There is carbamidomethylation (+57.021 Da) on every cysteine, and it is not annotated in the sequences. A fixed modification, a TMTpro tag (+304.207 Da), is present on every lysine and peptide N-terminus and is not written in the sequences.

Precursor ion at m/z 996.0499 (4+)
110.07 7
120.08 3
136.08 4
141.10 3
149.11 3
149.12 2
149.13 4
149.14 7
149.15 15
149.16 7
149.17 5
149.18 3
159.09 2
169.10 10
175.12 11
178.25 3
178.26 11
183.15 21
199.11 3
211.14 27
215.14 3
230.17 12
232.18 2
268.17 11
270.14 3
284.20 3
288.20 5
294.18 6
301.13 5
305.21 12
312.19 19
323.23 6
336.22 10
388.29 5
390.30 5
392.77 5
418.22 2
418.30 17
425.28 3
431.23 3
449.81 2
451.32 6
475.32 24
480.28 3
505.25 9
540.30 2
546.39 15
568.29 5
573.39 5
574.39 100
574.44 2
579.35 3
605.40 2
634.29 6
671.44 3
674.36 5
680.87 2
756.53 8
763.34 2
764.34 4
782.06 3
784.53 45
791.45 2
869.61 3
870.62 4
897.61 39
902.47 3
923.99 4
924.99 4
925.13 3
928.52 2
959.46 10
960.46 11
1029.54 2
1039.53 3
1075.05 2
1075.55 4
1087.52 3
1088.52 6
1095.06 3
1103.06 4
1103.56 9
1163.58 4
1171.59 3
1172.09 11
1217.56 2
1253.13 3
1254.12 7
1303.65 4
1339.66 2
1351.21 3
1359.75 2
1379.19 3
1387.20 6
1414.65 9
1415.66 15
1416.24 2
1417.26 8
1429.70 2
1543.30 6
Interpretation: LGVPLLPLTPAVYHGATEKPTEQPVEESGWR at M+1 0.65; alternatively LGVPLLPLTPAVYHGATEKPTEQ(deam)PVEESGWR 0.20; alternatively another sequence or form 0.15
Observed mass: 3980.170 Da (M+1 peak)
Fragment ions (top candidate): 110.07 is H immonium, 136.08 is Y immonium, 141.10 is internal PA-CO, 159.09 is W immonium, 169.10 is internal PA, 175.12 is y1, 183.15 is internal PL-CO, 199.11 is internal TP, 211.14 is internal PL, 215.14 is internal LT, 268.17 is internal PAV, 270.14 is internal TPA, 294.18 is internal PLT-H2O, 301.13 is internal YH, 305.21 is cleaved tag, 312.19 is internal PLT, 390.30 is a1, 418.22 is y3, 418.30 is b1, 425.28 is internal LPLT, 431.23 is internal PAVY, 475.32 is b2, 480.28 is internal PLTPA, 505.25 is y4, 546.39 is a3, 568.29 is internal PAVYH, 574.39 is b3, 579.35 is internal PLTPAV, 634.29 is y5, 671.44 is b4, 756.53 is a5, 763.34 is y6, 764.34 is y6+i, 784.53 is b5, 869.61 is a6, 870.62 is a6+i, 897.61 is b6, 923.99 is y13^2, 959.46 is y8, 960.46 is y8+i, 1087.52 is y9, 1088.52 is y9+i, 1103.06 is y17^2, 1103.56 is y17^2+i, 1171.59 is y18^2, 1172.09 is y18^2+i, 1253.13 is y19^2, 1414.65 is y12, 1415.66 is y12+i

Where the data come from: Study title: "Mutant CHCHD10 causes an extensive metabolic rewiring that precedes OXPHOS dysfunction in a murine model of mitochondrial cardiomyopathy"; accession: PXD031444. The sample material stems from Mus musculus. Sample details: material: heart. Cleaved with trypsin. Acquisition details: instrument Orbitrap Fusion Lumos, fragmentation HCD.